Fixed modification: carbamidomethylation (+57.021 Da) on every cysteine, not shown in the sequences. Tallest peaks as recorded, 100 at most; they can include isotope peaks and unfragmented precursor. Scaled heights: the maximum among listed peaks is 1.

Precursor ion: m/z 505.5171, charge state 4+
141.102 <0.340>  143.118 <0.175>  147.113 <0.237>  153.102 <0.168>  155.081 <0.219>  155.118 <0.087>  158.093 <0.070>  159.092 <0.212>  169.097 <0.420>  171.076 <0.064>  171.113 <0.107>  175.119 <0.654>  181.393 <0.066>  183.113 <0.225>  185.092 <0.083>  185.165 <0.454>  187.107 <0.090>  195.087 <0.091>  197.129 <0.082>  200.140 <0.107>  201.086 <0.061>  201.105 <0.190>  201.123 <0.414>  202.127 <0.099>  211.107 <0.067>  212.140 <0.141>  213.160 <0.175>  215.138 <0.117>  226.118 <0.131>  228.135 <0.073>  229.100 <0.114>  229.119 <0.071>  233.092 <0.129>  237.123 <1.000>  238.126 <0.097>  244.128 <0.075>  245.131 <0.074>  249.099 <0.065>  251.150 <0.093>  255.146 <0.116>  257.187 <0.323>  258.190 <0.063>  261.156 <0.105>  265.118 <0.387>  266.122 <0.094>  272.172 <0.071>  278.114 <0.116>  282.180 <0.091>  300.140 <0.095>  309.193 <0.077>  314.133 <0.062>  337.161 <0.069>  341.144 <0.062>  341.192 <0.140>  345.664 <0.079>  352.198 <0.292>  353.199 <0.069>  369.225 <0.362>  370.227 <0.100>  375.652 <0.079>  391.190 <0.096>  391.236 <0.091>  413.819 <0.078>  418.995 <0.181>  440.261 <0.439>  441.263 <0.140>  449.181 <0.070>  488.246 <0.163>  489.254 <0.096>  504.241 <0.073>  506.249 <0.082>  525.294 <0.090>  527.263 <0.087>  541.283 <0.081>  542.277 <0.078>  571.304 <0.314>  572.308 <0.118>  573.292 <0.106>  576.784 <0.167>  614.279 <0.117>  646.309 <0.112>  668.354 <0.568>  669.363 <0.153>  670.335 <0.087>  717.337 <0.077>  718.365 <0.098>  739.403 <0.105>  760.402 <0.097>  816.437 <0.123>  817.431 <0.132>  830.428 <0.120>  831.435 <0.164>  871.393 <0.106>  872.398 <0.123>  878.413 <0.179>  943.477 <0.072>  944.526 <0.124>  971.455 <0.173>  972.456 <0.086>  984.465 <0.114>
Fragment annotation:
175.119	y1
272.172	y2
369.225	y3
440.261	y4
571.304	y5
668.354	y6
213.160	b2
158.093	y1-NH3
255.146	y2-NH3
352.198	y3-NH3
185.165	a2
226.118	int. GPA
300.140	int. APM
353.199	y3-NH3 isotope
370.227	y3 isotope
441.263	y4 isotope
572.308	y5 isotope
669.363	y6 isotope
Hits:
1) IVAERPGTNSTGPAPMAPPR	probable, 90%
Monoisotopic mass: 2018.0367 Da
Mass error: +1.3 ppm
Explained intensity: 28%
Backbone bonds with an ion: 7 of 19
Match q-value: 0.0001
Species: Homo sapiens
Order not shown by the fragments: I1-V2, A3-A14

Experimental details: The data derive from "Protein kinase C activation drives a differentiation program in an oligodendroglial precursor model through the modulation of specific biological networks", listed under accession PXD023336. In terms of species, the sample is from Homo sapiens. The sample: strain: MO3.13 oligodendroglial cell line; material: cells; treatment: untreated control; medium: DMEM high glucose with 10% FBS. The proteins had been digested by trypsin. Which instrument and fragmentation? Q Exactive and HCD.